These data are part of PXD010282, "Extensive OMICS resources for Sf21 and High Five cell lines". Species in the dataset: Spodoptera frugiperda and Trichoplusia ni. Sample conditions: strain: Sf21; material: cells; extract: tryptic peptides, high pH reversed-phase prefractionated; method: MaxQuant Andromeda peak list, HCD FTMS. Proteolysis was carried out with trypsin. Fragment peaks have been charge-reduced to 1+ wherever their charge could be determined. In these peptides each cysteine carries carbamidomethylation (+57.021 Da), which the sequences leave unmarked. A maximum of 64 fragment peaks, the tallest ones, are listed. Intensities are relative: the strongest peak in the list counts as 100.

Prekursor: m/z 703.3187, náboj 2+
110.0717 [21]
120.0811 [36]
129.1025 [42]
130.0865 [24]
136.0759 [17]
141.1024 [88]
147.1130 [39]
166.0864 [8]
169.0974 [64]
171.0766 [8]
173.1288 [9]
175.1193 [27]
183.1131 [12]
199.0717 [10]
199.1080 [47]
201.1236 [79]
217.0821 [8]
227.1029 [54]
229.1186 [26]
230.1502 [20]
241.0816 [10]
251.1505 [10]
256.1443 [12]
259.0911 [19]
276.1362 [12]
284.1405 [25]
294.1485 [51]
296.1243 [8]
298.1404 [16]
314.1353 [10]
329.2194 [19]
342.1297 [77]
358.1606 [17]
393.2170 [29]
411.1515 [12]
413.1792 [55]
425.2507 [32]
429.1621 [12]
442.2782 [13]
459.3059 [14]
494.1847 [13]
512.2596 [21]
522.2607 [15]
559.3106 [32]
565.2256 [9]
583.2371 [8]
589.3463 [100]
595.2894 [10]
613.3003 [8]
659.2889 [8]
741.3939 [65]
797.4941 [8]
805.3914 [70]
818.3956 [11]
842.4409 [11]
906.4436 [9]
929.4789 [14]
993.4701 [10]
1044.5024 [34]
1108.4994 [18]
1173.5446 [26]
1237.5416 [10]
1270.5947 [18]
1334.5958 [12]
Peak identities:
ion	m/z
y1 +K	147.1130
y2 +M[Oxidation]	294.1485
y3 +V	393.2170
y4 +E	522.2607
y6 +PW	805.3914
y7 +T	906.4436
y8 +S	993.4701
y9 +D	1108.4994
y10 +E	1237.5416
y11 +P	1334.5958
b2 +AP	169.0974
b3 +E	298.1404
y1-H2O	129.1025
y1-NH3	130.0865
y2-CH4SO	230.1502
y2-H2O	276.1362
y3-CH4SO	329.2194
y6-CH4SO	741.3939
y7-CH4SO	842.4409
y8-CH4SO	929.4789
y9-CH4SO	1044.5024
y10-CH4SO	1173.5446
y11-CH4SO	1270.5947
y11-NH3++	659.2889
b6-H2O	583.2371
a2	141.1024
int PED	342.1297
int PWE	413.1792
int PEDS	429.1621
Peptide call: APEDSTPWEVM[Oxidation]K, probability 99%
Modifications: oxidation on M11; Share of listed intensity explained: 54%; Cleavages seen: 10 of 11; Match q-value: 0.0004; Residues the ladder does not order: P7-W8